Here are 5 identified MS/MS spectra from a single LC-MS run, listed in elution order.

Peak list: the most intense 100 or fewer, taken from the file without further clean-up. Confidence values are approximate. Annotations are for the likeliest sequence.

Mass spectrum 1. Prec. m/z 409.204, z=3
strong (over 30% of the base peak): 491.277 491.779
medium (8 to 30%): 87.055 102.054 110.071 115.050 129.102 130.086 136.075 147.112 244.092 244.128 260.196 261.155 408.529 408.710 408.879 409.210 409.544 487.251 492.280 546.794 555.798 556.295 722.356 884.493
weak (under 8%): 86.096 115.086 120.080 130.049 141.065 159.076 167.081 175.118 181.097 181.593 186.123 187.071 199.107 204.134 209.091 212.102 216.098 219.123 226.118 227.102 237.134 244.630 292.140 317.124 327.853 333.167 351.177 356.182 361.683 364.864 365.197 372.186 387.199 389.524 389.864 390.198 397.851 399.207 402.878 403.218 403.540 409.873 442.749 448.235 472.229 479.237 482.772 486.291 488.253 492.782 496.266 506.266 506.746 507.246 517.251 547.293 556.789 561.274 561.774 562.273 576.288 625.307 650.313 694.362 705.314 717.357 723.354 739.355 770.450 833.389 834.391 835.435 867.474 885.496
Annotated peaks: 147.112: y1 +K | 204.134: y2 +G | 261.155: y3 +G | 390.198: y4 +E | 487.251: y5 +P | 244.128: y5 2+ | 650.313: y6 +Y | 506.746: y9 2+ +HPQ | 351.177: b3 +NVH | 576.288: b5 +PQ | 739.355: b6 +Y | 129.102: y1-H2O | 130.086: y1-NH3 | 372.186: y4-H2O | 333.167: b3-H2O | 87.055: a1 | 186.123: a2 | 102.054: E immonium | 110.071: H immonium | 136.075: Y immonium | 244.630: y5 2+ iso1 | 488.253: y5 iso1 | 507.246: y9 2+ iso1
Best match: NVHPQYPEGGK
Probability: 0.99
Intensity explained: 27%; Source protein: NADH-cytochrome b5 reductase 2 (CYB5R2, Q6BCY4); Measured neutral mass: 1224.590 Da
Another precursor seems to contribute: GGEPNQRPELK/3 at m/z 408.88, with 115.050: b2 | 244.092: b3 | 260.196: y2 | 486.291: y4 | 770.450: y6 | 884.493: y7

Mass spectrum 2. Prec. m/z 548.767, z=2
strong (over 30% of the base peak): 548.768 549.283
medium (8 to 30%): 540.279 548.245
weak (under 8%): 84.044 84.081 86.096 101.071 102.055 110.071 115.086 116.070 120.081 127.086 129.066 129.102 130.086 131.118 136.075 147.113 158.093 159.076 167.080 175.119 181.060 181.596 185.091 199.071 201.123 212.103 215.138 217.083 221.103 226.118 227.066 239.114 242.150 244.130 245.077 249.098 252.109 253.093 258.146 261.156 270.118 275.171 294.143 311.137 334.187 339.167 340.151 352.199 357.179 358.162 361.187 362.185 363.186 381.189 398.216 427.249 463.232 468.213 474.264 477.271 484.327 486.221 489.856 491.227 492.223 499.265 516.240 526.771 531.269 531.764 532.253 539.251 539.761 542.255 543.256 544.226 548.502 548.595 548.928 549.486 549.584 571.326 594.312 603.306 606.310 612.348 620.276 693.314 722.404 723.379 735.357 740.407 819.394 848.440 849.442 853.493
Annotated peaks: 147.113: y1 +K | 275.171: y2 +Q | 477.271: y4 +TT | 606.310: y5 +E | 735.357: y6 +E | 848.440: y7 +L | 249.098: b2 +(pyro)-QH | 362.185: b3 +L | 491.227: b4 +E | 620.276: b5 +E | 129.102: y1-H2O | 130.086: y1-NH3 | 258.146: y2-NH3 | 84.044: a1 | 221.103: a2 | 334.187: a3 | 463.232: a4 | 539.761: precursor-H2O 2+ | 548.768: precursor 2+ | 84.081: K-NH3 immonium | 86.096: L/I immonium | 101.071: Q immonium | 102.055: E immonium | 110.071: H immonium | 363.186: b3 iso1 | 849.442: y7 iso1
Best match: (pyro)-QHLEETTQK
Probability: 0.99
Intensity explained: 33%; Source protein: Nucleoprotein TPR (TPR, P12270); Measured neutral mass: 1095.519 Da

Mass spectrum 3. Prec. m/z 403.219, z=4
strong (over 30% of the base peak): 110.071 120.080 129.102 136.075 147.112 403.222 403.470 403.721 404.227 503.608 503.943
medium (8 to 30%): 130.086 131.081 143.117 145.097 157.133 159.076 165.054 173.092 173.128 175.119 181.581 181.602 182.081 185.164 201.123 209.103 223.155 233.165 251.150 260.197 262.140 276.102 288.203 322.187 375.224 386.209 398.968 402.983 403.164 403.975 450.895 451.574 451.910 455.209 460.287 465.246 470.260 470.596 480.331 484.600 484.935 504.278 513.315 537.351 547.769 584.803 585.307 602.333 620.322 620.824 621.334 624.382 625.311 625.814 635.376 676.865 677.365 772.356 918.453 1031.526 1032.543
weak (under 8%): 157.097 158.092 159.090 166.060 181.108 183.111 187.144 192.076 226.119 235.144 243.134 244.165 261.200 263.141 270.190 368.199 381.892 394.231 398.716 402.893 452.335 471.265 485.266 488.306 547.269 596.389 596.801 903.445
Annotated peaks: 147.112: y1 +K | 260.197: y2 +L | 375.224: y3 +D | 918.453: y7 | 1031.526: y8 +L | 584.803: y9 2+ +H | 620.322: y10 2+ +A | 676.865: y11 2+ +L | 451.574: y11 3+ | 484.600: y12 3+ +V | 503.608: y13 3+ +G | 159.076: b2 +TG | 450.895: b12 3+ | 129.102: y1-H2O | 130.086: y1-NH3 | 513.315: y4-H2O | 386.209: y6-H2O 2+ | 131.081: a2 | 398.716: precursor-H2O 4+ | 398.968: precursor-NH3 4+ | 403.222: precursor 4+ | 322.187: int LAH | 110.071: H immonium | 261.200: y2 iso1 | 403.470: precursor 4+ iso1 | 403.721: precursor 4+ iso2 | 403.975: precursor 4+ iso3 | 451.910: y11 3+ iso1 | 484.935: y12 3+ iso1 | 485.266: y12 3+ iso2 | 503.943: y13 3+ iso1 | 504.278: y13 3+ iso2 | 585.307: y9 2+ iso1 | 620.824: y10 2+ iso1 | 677.365: y11 2+ iso1
Best match: TGVLAHLEEERDLK
Probability: 0.99
Intensity explained: 49%; Source protein: Myosin-11 (MYH11, P35749); Measured neutral mass: 1608.847 Da

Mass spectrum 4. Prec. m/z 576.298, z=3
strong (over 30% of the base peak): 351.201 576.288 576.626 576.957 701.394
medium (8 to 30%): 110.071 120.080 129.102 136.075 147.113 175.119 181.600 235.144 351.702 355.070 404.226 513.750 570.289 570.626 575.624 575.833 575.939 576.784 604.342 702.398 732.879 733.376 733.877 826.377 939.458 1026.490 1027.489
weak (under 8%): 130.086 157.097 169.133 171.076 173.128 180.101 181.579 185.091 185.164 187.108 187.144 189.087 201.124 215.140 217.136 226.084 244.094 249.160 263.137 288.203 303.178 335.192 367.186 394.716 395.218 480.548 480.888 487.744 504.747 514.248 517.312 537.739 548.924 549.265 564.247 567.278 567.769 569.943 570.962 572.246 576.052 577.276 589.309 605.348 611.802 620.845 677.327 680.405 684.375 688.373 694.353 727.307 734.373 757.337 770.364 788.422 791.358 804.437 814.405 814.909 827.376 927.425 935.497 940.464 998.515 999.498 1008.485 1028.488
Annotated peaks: 175.119: y1 +R | 303.178: y2 +Q | 404.226: y3 +T | 517.312: y4 +I | 604.342: y5 +S | 701.394: y6 +P | 351.201: y6 2+ | 788.422: y7 +S | 394.716: y7 2+ | 732.879: y12 2+ | 814.405: y13 2+ +Y | 263.137: b2 +VY | 826.377: b6 | 939.458: b7 +L | 1026.490: b8 +S | 513.750: b8 2+ | 684.375: y6-NH3 | 998.515: y9-H2O | 1008.485: b8-H2O | 504.747: b8-H2O 2+ | 235.144: a2 | 570.289: precursor-H2O 3+ | 570.626: precursor-NH3 3+ | 157.097: int SP-CO | 173.128: int LS-CO | 185.091: int SP | 187.144: int IT-CO | 201.124: int LS | 215.140: int IT | 136.075: Y immonium | 351.702: y6 2+ iso1 | 395.218: y7 2+ iso1 | 514.248: b8 2+ iso1 | 570.962: precursor-NH3 3+ iso1 | 605.348: y5 iso1 | 702.398: y6 iso1 | 733.376: y12 2+ iso1 | 733.877: y12 2+ iso2 | 734.373: y12 2+ iso3 | 814.909: y13 2+ iso1 | 827.376: b6 iso1 | 940.464: b7 iso1 | 1027.489: b8 iso1 | 1028.488: b8 iso2
Best match: VYYREDLSPSITQR
Probability: 0.99
Intensity explained: 46%; Source protein: Nidogen-1 (NID1, P14543); Measured neutral mass: 1725.872 Da

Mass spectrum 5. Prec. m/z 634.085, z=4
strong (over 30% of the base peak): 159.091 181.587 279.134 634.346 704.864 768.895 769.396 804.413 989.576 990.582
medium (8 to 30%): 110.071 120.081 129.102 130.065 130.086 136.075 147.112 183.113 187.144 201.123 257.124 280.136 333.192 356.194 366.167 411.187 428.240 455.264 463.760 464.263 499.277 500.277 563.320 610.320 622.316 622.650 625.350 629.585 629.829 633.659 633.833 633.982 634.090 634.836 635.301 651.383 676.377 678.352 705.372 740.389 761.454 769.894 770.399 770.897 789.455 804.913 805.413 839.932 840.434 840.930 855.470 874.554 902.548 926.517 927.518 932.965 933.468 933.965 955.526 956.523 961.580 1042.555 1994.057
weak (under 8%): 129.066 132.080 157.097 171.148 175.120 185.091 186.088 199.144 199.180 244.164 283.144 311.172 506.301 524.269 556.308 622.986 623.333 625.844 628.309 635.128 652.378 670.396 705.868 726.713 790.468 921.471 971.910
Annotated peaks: 147.112: y1 +K | 333.192: y2 +W | 955.526: y8 | 1042.555: y9 +S | 704.864: y13 2+ | 740.389: y14 2+ +A | 768.895: y15 2+ +G | 804.413: y16 2+ +A | 839.932: y17 2+ +A | 932.965: y18 2+ +W | 622.316: y18 3+ | 726.713: y21 3+ +VTI | 129.066: b2 +AG | 257.124: b3 +Q | 356.194: b4 +V | 455.264: b5 +V | 556.308: b6 +T | 855.470: b8 +IW | 926.517: b9 +A | 129.102: y1-H2O | 130.086: y1-NH3 | 651.383: b7-H2O | 629.585: precursor-H2O 4+ | 629.829: precursor-NH3 4+ | 634.090: precursor 4+ | 186.088: int GAG | 411.187: int PPTD | 524.269: int PPTDL | 110.071: H immonium | 159.091: W immonium | 622.650: y18 3+ iso1 | 622.986: y18 3+ iso2 | 705.372: y13 2+ iso1 | 705.868: y13 2+ iso2 | 769.396: y15 2+ iso1 | 769.894: y15 2+ iso2 | 770.399: y15 2+ iso3 | 804.913: y16 2+ iso1 | 805.413: y16 2+ iso2 | 840.434: y17 2+ iso1 | 840.930: y17 2+ iso2 | 927.518: b9 iso1 | 933.468: y18 2+ iso1 | 933.965: y18 2+ iso2 | 956.523: y8 iso1
Best match: AGQVVTIWAAGAGATHSPPTDLVWK
Probability: 0.99
Intensity explained: 45%; Source protein: Prelamin-A/C (LMNA, P02545); Measured neutral mass: 2532.311 Da

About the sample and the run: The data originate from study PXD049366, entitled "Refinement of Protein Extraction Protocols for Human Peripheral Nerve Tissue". Sampled organism(s): Homo sapiens. Experimental condition: material: sural nerve tissue, fresh frozen; extract: RIPA buffer then 8 M urea, Bullet Blender; dose: 10000 µg tissue. The digest was prepared with trypsin. Acquired on Orbitrap Eclipse with HCD.